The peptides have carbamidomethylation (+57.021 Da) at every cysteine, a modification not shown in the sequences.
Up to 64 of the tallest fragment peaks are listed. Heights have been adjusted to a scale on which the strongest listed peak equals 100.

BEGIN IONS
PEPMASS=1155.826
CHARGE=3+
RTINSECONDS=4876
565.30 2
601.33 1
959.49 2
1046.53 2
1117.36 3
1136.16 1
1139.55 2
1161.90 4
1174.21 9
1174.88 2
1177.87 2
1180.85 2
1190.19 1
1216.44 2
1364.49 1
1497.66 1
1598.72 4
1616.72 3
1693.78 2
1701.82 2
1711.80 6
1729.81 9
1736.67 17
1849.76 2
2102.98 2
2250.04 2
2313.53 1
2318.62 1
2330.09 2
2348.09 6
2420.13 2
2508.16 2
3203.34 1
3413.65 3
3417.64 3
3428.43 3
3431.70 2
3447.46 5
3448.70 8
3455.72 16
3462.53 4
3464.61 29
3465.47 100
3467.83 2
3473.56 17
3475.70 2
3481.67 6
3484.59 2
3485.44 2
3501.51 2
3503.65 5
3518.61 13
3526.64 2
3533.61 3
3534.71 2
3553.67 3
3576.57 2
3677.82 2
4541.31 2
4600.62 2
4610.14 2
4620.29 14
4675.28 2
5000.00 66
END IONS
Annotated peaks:
1117.36,y8
1216.44,y9 +V
1736.67,y13
1849.76,y14 +I
3203.34,y27
565.30,b5
1616.72,b15
1729.81,b16 +I
2102.98,b19 +PFE
2250.04,b20 +F
1497.66,b14-H2O
1598.72,b15-H2O
1711.80,b16-H2O
1701.82,a16
3465.47,parent
What it could be:
* YVSSKPFSCLDGSSTIPFEFVNDDYCDCR: probable, 90%
Chemical formula: C150H217N37O52S3
Bond coverage: 7 of 28
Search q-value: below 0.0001
Stretches of unproven order: Y1-V2, S3-K5, P6-T15, P17-E19, N22-R29

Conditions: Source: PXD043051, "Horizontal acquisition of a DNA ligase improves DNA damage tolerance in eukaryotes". The biological source of the sample is Adineta vaga. The sample: material: whole animal soluble protein extract. Proteolytic enzyme: trypsin. Measurements were performed with timsTOF Pro as the instrument.